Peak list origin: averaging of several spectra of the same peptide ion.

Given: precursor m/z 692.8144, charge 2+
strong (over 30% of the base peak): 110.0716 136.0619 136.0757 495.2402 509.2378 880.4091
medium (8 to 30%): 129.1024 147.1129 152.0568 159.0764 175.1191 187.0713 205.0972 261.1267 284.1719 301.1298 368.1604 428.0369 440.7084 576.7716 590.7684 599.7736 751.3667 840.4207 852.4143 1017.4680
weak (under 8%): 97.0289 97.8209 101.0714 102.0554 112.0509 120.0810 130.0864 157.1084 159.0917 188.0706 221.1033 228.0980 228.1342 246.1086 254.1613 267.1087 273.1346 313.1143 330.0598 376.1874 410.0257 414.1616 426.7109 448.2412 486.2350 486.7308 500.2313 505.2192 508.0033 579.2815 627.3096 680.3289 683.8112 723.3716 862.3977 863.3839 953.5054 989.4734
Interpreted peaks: {"y1": 205.10, "y2": 368.16, "y3": 505.22, "b2": 254.16, "b4": 448.24, "b5": 579.28, "b6": 680.33, "b7": 751.37, "b7^2+": 376.19, "b8": 880.41, "b8^2+": 440.71, "b9": 1017.47, "b9^2+": 509.24, "b10^2+": 590.77, "b8-18": 862.40, "b8-17": 863.38, "b9-18^2+": 500.23, "a7": 723.37, "a8": 852.41, "a9": 989.47, "p-18^2+": 683.81, "internal EH": 267.11, "internal HY-28": 273.13, "internal HY": 301.13, "immonium E": 102.06, "immonium H": 110.07, "immonium Y": 136.08, "immonium W": 159.09}
Sequence: RPGHMTAEHYW
Confidence in the match: secure, 99%
Mods: none | Calculated monoisotopic mass: 1383.6142 Da | Intensity explained: 59% | Species: Escherichia coli

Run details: Species of origin: Escherichia coli. Ions fragmented via HCD.